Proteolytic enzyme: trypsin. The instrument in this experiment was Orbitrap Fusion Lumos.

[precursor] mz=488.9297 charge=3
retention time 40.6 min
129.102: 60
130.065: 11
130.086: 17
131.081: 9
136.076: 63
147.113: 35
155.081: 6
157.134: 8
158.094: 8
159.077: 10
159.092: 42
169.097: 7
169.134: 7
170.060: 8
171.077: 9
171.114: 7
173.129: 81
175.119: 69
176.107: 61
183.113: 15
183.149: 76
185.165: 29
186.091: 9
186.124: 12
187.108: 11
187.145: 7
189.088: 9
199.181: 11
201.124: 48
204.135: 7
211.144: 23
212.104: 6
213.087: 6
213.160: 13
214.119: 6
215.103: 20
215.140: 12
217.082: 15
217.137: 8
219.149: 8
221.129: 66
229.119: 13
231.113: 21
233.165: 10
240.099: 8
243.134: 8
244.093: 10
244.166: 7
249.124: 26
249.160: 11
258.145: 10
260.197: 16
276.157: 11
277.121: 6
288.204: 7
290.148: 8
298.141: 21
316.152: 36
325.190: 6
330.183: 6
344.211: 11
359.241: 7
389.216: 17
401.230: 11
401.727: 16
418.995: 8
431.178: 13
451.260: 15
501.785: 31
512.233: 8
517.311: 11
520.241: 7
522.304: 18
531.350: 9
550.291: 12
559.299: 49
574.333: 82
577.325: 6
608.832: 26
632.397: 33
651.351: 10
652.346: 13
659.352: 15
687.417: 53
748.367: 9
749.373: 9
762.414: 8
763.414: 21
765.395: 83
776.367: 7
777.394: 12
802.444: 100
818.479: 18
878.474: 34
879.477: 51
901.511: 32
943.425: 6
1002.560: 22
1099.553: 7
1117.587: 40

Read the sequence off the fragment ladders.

At charge 3+, a precursor m/z of 488.9297 gives a neutral mass of 1463.767 Da.

y ladder as read from the C-terminus, with water plus a proton (19.018) as the base:
y1 175.119: +156.101 = R
y2 290.148: +115.029 = D
y3 389.216: +99.068 = V
y4 517.311: +128.095 = K
y5 574.333: +57.022 = G
y6 687.417: +113.084 = L/I
y7 802.444: +115.027 = D
y8 901.511: +99.067 = V
y9 1002.560: +101.049 = T
y10 1117.587: +115.027 = D
MH+ minus the last y ion: 347.19 = an unread stretch

These singly charged ions give only part of the sequence: [gap 347.19]DTVDLGKVDR. Mass does not tell L from I, so L stands for either.

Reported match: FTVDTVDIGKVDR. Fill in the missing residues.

Gap 347.19 -> FTV (347.185)
Its calculated mass is 1463.762 Da, and the precursor gives 1463.767.

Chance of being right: 0.99
Matched peaks: y(1)-NH3 (158.094) | y(1) (175.119) | a(2) (221.129) | b(2)-H2O (231.113) | b(2) (249.124) | y(2) (290.148) | internal TVD-H2O (298.141) | internal TVD (316.152) | b(3)-H2O (330.183) | y(6)^2+ (344.211) | y(3) (389.216) | y(7)^2+ (401.727) | internal DTVD (431.178) | y(8)^2+ (451.260) | y(9)^2+ (501.785) | y(4) (517.311) | y(10)-H2O^2+ (550.291) | y(10)^2+ (559.299) | y(5) (574.333) | y(11)^2+ (608.832) | y(12)^2+ (659.352) | y(6) (687.417) | y(7) (802.444) | y(8) (901.511) | y(9) (1002.560) | y(10) (1117.587)